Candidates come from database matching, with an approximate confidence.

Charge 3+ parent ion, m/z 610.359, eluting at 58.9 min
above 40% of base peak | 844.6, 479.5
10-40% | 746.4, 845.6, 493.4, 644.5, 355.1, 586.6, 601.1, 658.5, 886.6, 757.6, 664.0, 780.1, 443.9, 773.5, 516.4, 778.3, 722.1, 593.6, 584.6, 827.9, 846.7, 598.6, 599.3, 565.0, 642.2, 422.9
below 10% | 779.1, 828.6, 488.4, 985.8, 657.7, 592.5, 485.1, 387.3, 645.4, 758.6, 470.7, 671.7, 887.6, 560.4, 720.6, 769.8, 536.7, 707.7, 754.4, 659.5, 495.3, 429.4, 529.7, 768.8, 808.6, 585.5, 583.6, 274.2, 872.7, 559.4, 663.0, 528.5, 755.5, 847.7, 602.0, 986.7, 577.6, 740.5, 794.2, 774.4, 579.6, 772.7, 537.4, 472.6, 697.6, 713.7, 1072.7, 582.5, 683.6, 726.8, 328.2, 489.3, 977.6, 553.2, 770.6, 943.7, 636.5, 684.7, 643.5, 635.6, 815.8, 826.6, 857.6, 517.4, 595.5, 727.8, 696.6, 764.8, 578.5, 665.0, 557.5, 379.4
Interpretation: FKVIAVNNVSLQELVR - near certain, 99%
PTMs: none
Formula: C83H141N23O23
Theoretical neutral mass: 1828.0571 Da
Cleavages seen: 10 of 15
Precursor neutral mass: 1828.055 Da
Explained peaks: 516.4 y4+ | 644.5 y5+ | 757.6 y6+ | 844.6 y7+ | 422.9 y7++ | 943.7 y8+ | 586.6 y10++ | 488.4 b4+ | 559.4 b5+ | 658.5 b6+ | 772.7 b7+ | 886.6 b8+ | 443.9 b8++ | 985.8 b9+ | 493.4 b9++ | 1072.7 b10+ | 593.6 b11++ | 657.7 b12++ | 722.1 b13++ | 826.6 y7-H2O+ | 584.6 b11-H2O++ | 489.3 b4+ M+1 | 517.4 y4+ M+1 | 645.4 y5+ M+1 | 659.5 b6+ M+1 | 758.6 y6+ M+1 | 845.6 y7+ M+1 | 887.6 b8+ M+1 | 986.7 b9+ M+1

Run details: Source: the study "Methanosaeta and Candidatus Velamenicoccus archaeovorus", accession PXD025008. The sample: run type: fraction series; organism: Methanosaeta and Candidatus Velamenicoccus archaeovorus (enrichment culture); material: cells; medium: methanogenic medium with limonene as carbon source; fraction: gel slice 10. The digest was prepared with trypsin. How were the spectra acquired? On LTQ Orbitrap Velos, using CID. Fragment masses are of low resolution, good to about 0.5 m/z.